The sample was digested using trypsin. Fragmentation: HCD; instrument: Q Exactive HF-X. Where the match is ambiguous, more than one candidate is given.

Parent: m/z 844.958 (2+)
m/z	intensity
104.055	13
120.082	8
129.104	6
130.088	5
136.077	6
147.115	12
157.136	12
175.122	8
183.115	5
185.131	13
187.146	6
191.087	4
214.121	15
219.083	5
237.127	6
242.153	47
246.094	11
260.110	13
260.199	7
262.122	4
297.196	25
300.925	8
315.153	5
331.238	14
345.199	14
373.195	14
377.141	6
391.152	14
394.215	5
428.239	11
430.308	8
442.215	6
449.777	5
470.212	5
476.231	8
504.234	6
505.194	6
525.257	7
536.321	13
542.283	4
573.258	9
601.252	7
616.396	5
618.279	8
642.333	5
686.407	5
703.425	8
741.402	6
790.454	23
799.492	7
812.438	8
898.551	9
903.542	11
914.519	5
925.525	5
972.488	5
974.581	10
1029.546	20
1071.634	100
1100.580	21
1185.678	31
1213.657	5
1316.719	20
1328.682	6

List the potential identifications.
* IAGMMNPALSSWVALK	99%

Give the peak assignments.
[(147.115, "y1 +K"), (260.199, "y2 +L"), (331.238, "y3 +A"), (430.308, "y4 +V"), (616.396, "y5 +W"), (703.425, "y6 +S"), (790.454, "y7 +S"), (903.542, "y8 +L"), (974.581, "y9 +A"), (1071.634, "y10 +P"), (536.321, "y10^2"), (1185.678, "y11 +N"), (1316.719, "y12 +M"), (185.131, "b2 +IA"), (242.153, "b3 +G"), (373.195, "b4 +M"), (504.234, "b5 +M"), (618.279, "b6 +N"), (129.104, "y1-H2O"), (130.088, "y1-NH3"), (601.252, "b6-NH3"), (157.136, "a2"), (345.199, "a4"), (246.094, "internal MN"), (260.110, "internal AGM"), (391.152, "internal AGMM"), (642.333, "internal PALSSW"), (104.055, "M immonium")]